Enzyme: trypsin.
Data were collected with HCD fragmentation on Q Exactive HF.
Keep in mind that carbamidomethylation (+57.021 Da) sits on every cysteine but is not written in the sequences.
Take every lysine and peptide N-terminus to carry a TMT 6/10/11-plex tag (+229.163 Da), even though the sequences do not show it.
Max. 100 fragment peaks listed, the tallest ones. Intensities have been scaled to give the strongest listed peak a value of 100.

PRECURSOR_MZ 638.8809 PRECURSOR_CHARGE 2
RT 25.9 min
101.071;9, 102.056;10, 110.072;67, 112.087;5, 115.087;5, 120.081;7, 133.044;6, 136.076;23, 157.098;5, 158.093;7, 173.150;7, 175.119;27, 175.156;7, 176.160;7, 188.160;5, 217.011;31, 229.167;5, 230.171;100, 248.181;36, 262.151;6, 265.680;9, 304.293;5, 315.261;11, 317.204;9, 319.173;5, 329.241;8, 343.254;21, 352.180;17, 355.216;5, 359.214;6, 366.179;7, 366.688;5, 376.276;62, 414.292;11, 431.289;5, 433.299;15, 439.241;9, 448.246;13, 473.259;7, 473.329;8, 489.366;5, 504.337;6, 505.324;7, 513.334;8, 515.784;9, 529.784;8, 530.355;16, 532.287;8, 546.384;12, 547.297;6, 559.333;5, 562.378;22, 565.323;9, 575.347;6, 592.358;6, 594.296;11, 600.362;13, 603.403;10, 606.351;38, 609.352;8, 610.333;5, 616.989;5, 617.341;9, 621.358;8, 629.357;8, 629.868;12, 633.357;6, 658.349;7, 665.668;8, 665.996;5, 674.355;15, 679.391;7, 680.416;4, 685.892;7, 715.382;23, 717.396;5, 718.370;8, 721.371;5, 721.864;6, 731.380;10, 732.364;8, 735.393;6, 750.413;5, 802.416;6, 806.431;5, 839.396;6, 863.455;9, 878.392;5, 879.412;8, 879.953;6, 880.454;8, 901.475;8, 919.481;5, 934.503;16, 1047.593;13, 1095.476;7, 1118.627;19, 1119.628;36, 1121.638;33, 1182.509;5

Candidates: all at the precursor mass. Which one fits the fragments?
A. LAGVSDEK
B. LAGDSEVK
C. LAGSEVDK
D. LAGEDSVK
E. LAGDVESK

The answer is D.

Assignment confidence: very high, 99%
Peak identities: y1 +K at 376.276 | y3 +SV at 562.378 | y6 +GED at 863.455 | y7 +A at 934.503 | b1 +L at 343.254 | b2 +A at 414.292 | b4 +GE at 600.362 | b5 +D at 715.382 | b6 +S at 802.416 | b7 +V at 901.475 | a1 at 315.261 | p-H2O++ at 629.868 | E immonium at 102.056 | tag ion at 230.171